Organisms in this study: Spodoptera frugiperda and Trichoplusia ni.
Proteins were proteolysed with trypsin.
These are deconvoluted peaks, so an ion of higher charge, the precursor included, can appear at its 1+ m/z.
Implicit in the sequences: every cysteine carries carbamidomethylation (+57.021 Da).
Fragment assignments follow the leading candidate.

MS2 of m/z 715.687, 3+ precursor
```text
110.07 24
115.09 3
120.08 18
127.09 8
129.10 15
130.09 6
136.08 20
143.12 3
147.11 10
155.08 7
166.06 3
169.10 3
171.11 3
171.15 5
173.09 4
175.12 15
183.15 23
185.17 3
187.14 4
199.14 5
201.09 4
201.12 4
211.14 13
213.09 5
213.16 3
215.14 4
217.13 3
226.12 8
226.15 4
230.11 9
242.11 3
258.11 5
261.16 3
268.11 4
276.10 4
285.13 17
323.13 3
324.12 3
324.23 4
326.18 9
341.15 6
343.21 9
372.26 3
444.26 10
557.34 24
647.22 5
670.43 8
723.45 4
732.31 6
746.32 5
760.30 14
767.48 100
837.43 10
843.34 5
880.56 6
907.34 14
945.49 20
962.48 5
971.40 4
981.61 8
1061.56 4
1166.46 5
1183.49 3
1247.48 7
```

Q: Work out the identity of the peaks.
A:
y7: 767.48
H immonium: 110.07
y5: 557.34
int. LP-28: 183.15
F immonium: 120.08
b2: 285.13
y1: 175.12
b7: 907.34
b6: 760.30
int. LP: 211.14
y4: 444.26
y3-17: 326.18
y3: 343.21
int. QE-28: 230.11
y6: 670.43
y9: 981.61
b10-18: 1247.48
y8: 880.56
a6: 732.31
int. QE: 258.11
b5: 647.22
b7-64: 843.34
int. TL: 215.14
int. LPI: 324.23
int. TL-28: 187.14
b8-64: 971.40
int. M(+15.99)Q: 276.10
int. PA: 169.10
b5^2: 324.12

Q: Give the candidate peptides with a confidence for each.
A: FHSDCLM(+15.99)QETLPILTPAR, 99%